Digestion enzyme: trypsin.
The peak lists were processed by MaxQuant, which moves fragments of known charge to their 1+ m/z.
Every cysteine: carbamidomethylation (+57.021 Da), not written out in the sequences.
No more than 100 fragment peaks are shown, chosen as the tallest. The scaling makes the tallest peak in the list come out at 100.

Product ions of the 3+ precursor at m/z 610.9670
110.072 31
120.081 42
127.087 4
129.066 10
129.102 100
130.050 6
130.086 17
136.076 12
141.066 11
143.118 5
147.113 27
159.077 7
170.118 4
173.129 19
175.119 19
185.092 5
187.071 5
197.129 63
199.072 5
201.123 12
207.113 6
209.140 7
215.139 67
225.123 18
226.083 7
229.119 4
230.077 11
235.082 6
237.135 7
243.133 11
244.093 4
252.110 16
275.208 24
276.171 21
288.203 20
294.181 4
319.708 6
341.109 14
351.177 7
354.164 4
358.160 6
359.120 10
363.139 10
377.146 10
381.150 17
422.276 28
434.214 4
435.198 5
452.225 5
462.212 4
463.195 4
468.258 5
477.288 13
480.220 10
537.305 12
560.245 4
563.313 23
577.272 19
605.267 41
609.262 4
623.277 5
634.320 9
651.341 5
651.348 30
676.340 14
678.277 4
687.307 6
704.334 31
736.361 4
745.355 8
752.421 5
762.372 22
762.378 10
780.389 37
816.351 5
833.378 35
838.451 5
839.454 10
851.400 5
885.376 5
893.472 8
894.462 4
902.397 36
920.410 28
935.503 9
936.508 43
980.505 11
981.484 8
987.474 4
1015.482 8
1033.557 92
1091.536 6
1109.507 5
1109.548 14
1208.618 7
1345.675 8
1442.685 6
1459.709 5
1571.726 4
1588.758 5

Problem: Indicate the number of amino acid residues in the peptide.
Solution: It has 15 residues.

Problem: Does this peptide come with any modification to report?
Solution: Negative.

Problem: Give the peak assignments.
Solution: 147.11 = y1, 275.21 = y2, 422.28 = y3, 537.31 = y4, 651.35 = y5, 780.39 = y6, 893.47 = y7, 980.51 = y8, 1109.55 = y9, 1208.62 = y10, 1345.68 = y11, 1459.71 = y12, 1588.76 = y13, 243.13 = b2, 623.28 = b5, 129.10 = y1-H2O, 130.09 = y1-NH3, 634.32 = y5-NH3, 762.38 = y6-H2O, 1091.54 = y9-H2O, 1442.69 = y12-NH3, 1571.73 = y13-NH3, 225.12 = b2-H2O, 354.16 = b3-H2O, 605.27 = b5-H2O, 704.33 = b6-H2O, 833.38 = b7-H2O, 920.41 = b8-H2O, 215.14 = a2, 341.11 = internal-END-H2O, 351.18 = internal-NHV, 359.12 = internal-END, 363.14 = internal-ENH-H2O, 377.15 = internal-NDF, 381.15 = internal-ENH, 480.22 = internal-ENHV, 110.07 = Imm-H, 120.08 = Imm-F

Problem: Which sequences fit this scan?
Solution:
* ELENHVESLENDFKK	0.99

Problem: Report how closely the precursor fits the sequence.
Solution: The theoretical value, m/z 610.9671, yields a relative error of -0.2 ppm.

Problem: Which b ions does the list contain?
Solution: b2 and b5.

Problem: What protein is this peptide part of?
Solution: Protein disulfide-isomerase A6 homolog (LOC118268073, A0A9R0EJ32, Spodoptera frugiperda), residues 54 to 68.